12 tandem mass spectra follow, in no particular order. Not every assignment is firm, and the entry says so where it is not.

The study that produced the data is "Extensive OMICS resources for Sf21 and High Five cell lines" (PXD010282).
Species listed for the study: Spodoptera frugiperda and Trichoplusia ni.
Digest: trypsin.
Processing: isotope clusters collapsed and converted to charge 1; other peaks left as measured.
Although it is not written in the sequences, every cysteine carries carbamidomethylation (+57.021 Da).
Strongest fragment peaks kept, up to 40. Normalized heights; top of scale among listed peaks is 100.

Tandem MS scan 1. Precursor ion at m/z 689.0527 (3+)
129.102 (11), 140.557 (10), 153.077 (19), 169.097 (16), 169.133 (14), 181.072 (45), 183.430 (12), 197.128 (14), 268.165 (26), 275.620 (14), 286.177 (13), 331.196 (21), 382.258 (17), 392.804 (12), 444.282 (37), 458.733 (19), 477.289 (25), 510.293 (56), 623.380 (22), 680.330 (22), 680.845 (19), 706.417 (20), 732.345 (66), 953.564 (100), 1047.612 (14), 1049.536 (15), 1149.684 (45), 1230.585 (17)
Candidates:
- (+43.01)-HVIDSHIAPVPAVLEIPSK (prob. 0.40)
- something else (prob. 0.60)
Labelled peaks: 331.196 [y3 +PSK], 444.282 [y4 +I], 953.564 [y9], 477.289 [y9^2], 1149.684 [y11 +PV], 181.072 [b1 +(+43.01)-H], 732.345 [b6], 458.733 [b8^2 +IA], 129.102 [y1-18], 153.077 [a1], 169.097 [int AP], 169.133 [int PV-28], 197.128 [int PV], 268.165 [int APV], 510.293 [int PAVLE]

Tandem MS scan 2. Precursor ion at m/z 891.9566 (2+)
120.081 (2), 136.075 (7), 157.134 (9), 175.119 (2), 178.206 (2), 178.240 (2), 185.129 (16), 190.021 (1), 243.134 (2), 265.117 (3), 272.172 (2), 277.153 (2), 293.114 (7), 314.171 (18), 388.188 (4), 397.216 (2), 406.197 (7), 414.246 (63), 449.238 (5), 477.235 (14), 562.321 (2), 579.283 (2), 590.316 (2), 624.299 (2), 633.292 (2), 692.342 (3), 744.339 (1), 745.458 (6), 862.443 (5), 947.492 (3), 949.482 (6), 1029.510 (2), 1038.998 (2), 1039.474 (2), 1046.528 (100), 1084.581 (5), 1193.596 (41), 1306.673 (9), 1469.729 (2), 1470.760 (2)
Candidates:
- AIEYLFPSGIYDPAAR (prob. 0.99)
Elemental formula: C84H123N19O24
Labelled peaks: 175.119 [y1 +R], 414.246 [y4 +PAA], 692.342 [y6 +YD], 862.443 [y8 +GI], 949.482 [y9 +S], 1046.528 [y10 +P], 1193.596 [y11 +F], 1306.673 [y12 +L], 185.129 [b2 +AI], 314.171 [b3 +E], 477.235 [b4 +Y], 590.316 [b5 +L], 397.216 [y4-17], 1029.510 [y10-17], 157.134 [a2], 449.238 [a4], 562.321 [a5], 243.134 [int IE], 265.117 [int EY-28], 277.153 [int YL], 293.114 [int EY], 388.188 [int IEY-18], 406.197 [int IEY], 633.292 [int PSGIYD], 120.081 [Imm-F], 136.075 [Imm-Y]

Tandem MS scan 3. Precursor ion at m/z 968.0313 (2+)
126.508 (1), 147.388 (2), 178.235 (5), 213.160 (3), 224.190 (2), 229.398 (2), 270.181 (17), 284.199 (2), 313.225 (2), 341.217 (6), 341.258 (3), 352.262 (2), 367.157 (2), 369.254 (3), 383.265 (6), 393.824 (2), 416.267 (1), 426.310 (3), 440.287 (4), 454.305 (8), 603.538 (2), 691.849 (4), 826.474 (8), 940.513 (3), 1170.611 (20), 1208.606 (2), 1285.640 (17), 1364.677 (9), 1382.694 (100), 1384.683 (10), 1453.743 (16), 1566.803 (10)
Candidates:
- VGLVLAPN(+0.98)TENPALEAAVR (prob. 0.99)
Elemental formula: C85H143N23O28 | From protein: UDP-glucose:glycoprotein glucosyltransferase (LOC113492729, A0A7E5VCZ8)
Labelled peaks: 416.267 [y4], 826.474 [y8], 940.513 [y9 +N], 1170.611 [y11 +TE], 1285.640 [y12 +N(+0.98)], 1382.694 [y13 +P], 691.849 [y13^2], 1453.743 [y14 +A], 1566.803 [y15 +L], 270.181 [b3 +VGL], 369.254 [b4 +V], 1364.677 [y13-18], 213.160 [int LV], 284.199 [int VLA], 383.265 [int GLVL]

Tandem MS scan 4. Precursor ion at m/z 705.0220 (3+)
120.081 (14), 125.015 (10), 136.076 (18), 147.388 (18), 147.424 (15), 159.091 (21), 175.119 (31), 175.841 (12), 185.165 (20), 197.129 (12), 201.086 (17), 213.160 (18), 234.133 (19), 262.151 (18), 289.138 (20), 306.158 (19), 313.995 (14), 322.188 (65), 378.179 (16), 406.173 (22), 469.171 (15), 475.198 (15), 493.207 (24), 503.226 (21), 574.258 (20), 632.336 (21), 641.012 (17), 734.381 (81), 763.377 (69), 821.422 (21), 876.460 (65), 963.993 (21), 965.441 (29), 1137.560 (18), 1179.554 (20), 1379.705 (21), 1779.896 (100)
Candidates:
- WFGGRP(+15.99)VYAELSPVTDFR (prob. 0.30)
- something else (prob. 0.70)
Labelled peaks: 175.119 [y1 +R], 322.188 [y2 +F], 734.381 [y6], 821.422 [y7 +S], 1779.896 [y16], 963.993 [y17^2 +F], 1179.554 [b10], 1379.705 [y12-17], 306.158 [a2], 197.129 [int PV], 201.086 [int AE], 120.081 [Imm-F], 136.076 [Imm-Y], 159.091 [Imm-W]

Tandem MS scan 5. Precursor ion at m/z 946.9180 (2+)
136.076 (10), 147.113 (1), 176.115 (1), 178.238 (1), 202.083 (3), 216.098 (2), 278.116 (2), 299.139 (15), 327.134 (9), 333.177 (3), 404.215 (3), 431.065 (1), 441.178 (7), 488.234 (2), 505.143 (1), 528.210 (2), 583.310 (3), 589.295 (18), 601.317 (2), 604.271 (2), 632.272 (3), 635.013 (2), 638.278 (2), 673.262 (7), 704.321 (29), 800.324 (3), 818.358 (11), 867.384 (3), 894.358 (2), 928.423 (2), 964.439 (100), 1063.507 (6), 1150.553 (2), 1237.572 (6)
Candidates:
- YYNSQSSVPYN(+0.98)GQAGEK (prob. 0.99)
Elemental formula: C82H117N21O31 | From protein: Filaggrin-2-like (LOC113491709, A0A7E5V8N4)
Labelled peaks: 147.113 [y1 +K], 333.177 [y3 +GE], 404.215 [y4 +A], 589.295 [y6 +GQ], 704.321 [y7 +N(+0.98)], 867.384 [y8 +Y], 964.439 [y9 +P], 1063.507 [y10 +V], 1237.572 [y12 +SS], 327.134 [b2 +YY], 441.178 [b3 +N], 528.210 [b4 +S], 299.139 [a2], 202.083 [int NS], 216.098 [int SQ], 278.116 [int YN], 632.272 [int PYN(+0.98)GQA], 136.076 [Imm-Y]

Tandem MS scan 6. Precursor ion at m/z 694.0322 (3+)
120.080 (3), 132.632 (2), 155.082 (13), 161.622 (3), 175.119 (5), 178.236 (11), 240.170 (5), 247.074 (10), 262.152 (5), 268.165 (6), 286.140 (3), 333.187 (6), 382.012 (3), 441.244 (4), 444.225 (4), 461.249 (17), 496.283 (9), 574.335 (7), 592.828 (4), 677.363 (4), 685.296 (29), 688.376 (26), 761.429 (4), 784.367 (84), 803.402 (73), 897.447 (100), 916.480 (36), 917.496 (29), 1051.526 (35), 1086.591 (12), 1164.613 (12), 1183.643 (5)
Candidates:
- (+43.01)-EIFHDVLPGIIDNLQASR (prob. 0.85)
- something else (prob. 0.15)
Elemental formula: C92H146N26O29 | From protein: Farnesyl pyrophosphate synthase (LOC113504364, A0A7E5WP20)
Labelled peaks: 175.119 [y1 +R], 262.152 [y2 +S], 333.187 [y3 +A], 461.249 [y4 +Q], 574.335 [y5 +L], 688.376 [y6 +N], 803.402 [y7 +D], 916.480 [y8 +I], 1086.591 [y10 +GI], 1183.643 [y11 +P], 286.140 [b2 +(+43.01)-EI], 685.296 [b5 +FHD], 784.367 [b6 +V], 897.447 [b7 +L], 1051.526 [b9 +PG], 1164.613 [b10 +I], 444.225 [y4-17], 155.082 [int PG], 268.165 [int LPG], 120.080 [Imm-F]

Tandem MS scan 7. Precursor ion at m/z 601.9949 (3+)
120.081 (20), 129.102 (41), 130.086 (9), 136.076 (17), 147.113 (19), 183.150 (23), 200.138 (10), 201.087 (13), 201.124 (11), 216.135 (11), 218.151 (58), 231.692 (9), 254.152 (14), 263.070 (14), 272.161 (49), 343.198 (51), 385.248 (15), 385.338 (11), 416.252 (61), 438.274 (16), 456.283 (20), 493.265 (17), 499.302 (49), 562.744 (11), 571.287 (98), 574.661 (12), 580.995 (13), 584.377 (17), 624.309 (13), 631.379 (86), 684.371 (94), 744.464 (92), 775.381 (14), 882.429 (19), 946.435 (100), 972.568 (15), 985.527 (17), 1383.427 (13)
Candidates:
- RVGEEIM(+15.99)DLLSKPTAK selected as M+1 (prob. 0.99)
Elemental formula: C77H135N21O26S
Labelled peaks: 147.113 [y1 +K], 218.151 [y2 +A], 416.252 [y4 +PT], 631.379 [y6 +SK], 744.464 [y7 +L], 972.568 [y9 +DL], 571.287 [b5], 684.371 [b6 +I], 946.435 [b8 +M(+15.99)D], 129.102 [y1-18], 130.086 [y1-17], 201.124 [y2-17], 120.081 [b2-17^2], 216.135 [int SK], 263.070 [int M(+15.99)D]

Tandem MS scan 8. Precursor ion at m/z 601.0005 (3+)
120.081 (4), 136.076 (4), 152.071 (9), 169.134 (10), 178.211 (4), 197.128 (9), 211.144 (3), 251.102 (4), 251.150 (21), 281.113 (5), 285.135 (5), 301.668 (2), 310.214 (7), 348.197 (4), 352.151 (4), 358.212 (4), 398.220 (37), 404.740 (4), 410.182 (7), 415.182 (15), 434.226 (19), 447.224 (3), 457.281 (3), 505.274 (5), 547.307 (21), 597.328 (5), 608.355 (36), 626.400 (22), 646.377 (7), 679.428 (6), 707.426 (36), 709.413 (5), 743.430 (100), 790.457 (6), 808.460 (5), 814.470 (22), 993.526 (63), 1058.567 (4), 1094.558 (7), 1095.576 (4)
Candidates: unknown

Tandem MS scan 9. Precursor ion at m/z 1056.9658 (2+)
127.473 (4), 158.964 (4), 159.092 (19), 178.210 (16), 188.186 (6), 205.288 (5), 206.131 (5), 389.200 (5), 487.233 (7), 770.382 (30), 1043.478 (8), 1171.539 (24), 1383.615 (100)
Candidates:
- SAAWADQPDGAASDATFFER (prob. 0.90)
Elemental formula: C92H129N25O33 | From protein: NPC intracellular cholesterol transporter 1 isoform X1 (LOC113497190, A0A7E5VWB4) | Peptide ends: one end was not made by the enzyme
Labelled peaks: 770.382 [y6], 1043.478 [y9 +ASD], 1171.539 [y11 +GA], 1383.615 [y13 +PD], 487.233 [b5], 159.092 [Imm-W]

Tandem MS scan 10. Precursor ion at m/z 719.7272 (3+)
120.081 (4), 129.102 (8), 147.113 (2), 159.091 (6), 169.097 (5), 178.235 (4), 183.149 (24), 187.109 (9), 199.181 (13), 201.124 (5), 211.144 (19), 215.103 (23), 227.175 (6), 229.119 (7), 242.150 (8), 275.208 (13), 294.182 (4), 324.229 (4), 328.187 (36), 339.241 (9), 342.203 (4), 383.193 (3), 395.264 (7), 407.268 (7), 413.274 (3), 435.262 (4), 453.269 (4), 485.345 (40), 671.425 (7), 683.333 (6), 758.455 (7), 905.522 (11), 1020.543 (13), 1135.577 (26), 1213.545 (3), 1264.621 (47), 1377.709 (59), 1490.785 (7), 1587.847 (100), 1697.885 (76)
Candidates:
- VDLIQPIIEDDFSWPIKK selected as M+1 (prob. 0.99)
Elemental formula: C102H158N22O29 | From protein: Nucleolar protein 6 (LOC113493779, A0A7E5VH03)
Labelled peaks: 147.113 [y1 +K], 275.208 [y2 +K], 485.345 [y4 +PI], 671.425 [y5 +W], 758.455 [y6 +S], 905.522 [y7 +F], 453.269 [y7^2], 1020.543 [y8 +D], 1135.577 [y9 +D], 1264.621 [y10 +E], 1377.709 [y11 +I], 1490.785 [y12 +I], 1587.847 [y13 +P], 215.103 [b2 +VD], 328.187 [b3 +L], 129.102 [y1-18], 1697.885 [y14-18], 187.109 [a2], 183.149 [int PI-28], 199.181 [int LI-28], 201.124 [int DL-28], 211.144 [int PI], 227.175 [int LI], 229.119 [int DL], 242.150 [int IQ], 324.229 [int PII], 339.241 [int PIK], 342.203 [int DLI], 120.081 [Imm-F], 159.091 [Imm-W]

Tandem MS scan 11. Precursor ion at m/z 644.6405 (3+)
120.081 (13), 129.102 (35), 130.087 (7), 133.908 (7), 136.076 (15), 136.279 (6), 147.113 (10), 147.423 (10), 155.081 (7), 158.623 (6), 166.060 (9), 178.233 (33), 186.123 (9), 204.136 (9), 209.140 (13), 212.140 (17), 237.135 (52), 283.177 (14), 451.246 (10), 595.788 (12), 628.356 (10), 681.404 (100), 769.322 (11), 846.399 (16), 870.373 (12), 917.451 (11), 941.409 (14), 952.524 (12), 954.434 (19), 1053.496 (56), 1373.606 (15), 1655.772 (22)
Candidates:
- M(+15.99)KPGKPSTFATCEFEGK selected as M+1 (prob. 0.55)
- MKP(+15.99)GKPSTFATCEFEGK selected as M+1 (prob. 0.35)
From protein: Gephyrin (LOC113502955, A0A7E5WIB2)
Labelled peaks for the leading candidate: 147.113 [y1 +K], 204.136 [y2 +G], 769.322 [y6], 870.373 [y7 +T], 941.409 [y8 +A], 1373.606 [y12], 1655.772 [y15 +PGK], 129.102 [y1-18], 130.087 [y1-17], 186.123 [y2-18], 212.140 [b2-64], 120.081 [Imm-F]

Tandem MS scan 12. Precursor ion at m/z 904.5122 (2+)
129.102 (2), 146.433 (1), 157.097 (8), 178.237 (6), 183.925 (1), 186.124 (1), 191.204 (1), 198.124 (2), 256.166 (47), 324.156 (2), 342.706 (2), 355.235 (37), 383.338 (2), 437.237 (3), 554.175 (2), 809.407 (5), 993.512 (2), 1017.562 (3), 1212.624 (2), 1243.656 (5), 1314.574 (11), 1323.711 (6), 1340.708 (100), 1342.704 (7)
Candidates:
- (+43.01)-LVVLPPEIGSLDLASNK (prob. 0.40)
- something else (prob. 0.60)
Labelled peaks: 1017.562 [y10], 1243.656 [y12 +PE], 1340.708 [y13 +P], 157.097 [b1 +(+43.01)-L], 256.166 [b2 +V], 355.235 [b3 +V], 129.102 [a1], 324.156 [int PPE], 437.237 [int LPPE]